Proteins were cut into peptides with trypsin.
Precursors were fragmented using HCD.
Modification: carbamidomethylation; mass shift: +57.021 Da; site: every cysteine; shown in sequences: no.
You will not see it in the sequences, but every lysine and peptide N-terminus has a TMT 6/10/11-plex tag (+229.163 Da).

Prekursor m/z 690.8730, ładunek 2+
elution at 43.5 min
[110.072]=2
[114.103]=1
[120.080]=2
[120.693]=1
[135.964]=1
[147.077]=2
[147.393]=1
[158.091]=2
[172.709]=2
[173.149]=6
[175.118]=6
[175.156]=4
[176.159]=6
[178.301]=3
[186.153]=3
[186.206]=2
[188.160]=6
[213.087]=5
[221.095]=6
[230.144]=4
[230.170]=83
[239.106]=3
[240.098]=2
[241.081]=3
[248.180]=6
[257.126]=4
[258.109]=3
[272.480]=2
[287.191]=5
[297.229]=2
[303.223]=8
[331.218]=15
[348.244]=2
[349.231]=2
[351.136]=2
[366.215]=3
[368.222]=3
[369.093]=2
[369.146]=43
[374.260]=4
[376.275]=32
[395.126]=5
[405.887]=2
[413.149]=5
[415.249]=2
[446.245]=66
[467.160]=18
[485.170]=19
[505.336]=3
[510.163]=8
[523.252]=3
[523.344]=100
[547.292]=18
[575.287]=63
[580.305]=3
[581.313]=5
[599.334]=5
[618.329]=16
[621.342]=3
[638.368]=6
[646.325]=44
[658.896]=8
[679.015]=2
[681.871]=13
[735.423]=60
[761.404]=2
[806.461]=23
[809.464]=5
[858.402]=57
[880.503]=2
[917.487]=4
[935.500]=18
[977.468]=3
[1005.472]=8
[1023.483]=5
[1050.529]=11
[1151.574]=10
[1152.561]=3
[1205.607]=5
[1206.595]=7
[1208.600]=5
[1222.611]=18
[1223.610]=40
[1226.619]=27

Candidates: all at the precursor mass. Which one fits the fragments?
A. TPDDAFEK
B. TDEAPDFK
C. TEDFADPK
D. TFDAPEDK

B
b and y ions matched in the spectrum: 4 for A, 13 for B, 6 for C and 5 for D.

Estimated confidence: very high
Peak assignments: 523.344: y2, 230.170: whole tag, 446.245: b2, 575.287: b3, 735.423: y4, 858.402: b6, 646.325: b4, 376.275: y1, 806.461: y5, 547.292: a3, 935.500: y6, 618.329: a4, 331.218: b1, 681.871: precursor-H2O(2+), 1050.529: y7, 303.223: a1, 1005.472: b7, 638.368: y3, 213.087: int. PD, 917.487: y6-H2O, 621.342: y3-NH3, 505.336: y2-H2O, 120.080: immonium F